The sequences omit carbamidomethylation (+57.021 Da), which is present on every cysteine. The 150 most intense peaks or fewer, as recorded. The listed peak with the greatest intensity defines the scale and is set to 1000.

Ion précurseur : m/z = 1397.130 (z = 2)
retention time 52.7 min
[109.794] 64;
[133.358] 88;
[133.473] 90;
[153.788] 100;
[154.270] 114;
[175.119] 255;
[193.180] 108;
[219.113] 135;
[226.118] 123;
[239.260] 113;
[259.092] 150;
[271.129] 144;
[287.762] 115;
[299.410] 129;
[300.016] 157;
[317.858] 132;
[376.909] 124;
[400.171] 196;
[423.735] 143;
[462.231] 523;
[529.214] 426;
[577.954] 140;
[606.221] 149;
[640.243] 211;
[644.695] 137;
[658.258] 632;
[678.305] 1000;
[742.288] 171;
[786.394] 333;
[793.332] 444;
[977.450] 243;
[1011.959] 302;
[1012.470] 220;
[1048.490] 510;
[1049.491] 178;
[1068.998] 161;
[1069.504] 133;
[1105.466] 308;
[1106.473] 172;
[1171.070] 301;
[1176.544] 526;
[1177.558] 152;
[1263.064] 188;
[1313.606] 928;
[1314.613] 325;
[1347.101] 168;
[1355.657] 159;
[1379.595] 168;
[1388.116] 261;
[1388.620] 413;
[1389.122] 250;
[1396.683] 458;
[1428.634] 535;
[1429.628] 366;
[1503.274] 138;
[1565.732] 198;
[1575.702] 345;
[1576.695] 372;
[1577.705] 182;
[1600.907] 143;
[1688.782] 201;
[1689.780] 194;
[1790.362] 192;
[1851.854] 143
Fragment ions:
678.305  y6
1313.606  y12
658.258  b5
1428.634  y13
1176.544  y11
462.231  y4
1048.490  y10
793.332  y7
529.214  b4
1388.620  precursor-H2O²⁺ M+1
1576.695  y14 M+1
1429.628  y13 M+1
1575.702  y14
1314.613  y12 M+1
1105.466  b9
1011.959  y18²⁺
1388.116  precursor-H2O²⁺
175.119  y1
1389.122  precursor-H2O²⁺ M+2
977.450  y9
1012.470  y18²⁺ M+1
640.243  b5-H2O
1688.782  y15
400.171  b3
1689.780  y15 M+1
1577.705  y14 M+2
1049.491  y10 M+1
1106.473  b9 M+1
259.092  internal EE
271.129  b2
1851.854  y16
Rank 1: [Acetyl]-LDEEELGNYLFDHQAALDSEGTER (fairly high)
PTMs: acetylation on the N-terminus
Calculated mass: 2792.2413 Da
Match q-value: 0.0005

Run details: The sample material stems from Prevotella intermedia ATCC 25611 = DSM 20706. Experimental condition: strain: ATCC 25611. The digest was prepared with trypsin. Data acquired on Orbitrap Fusion Lumos.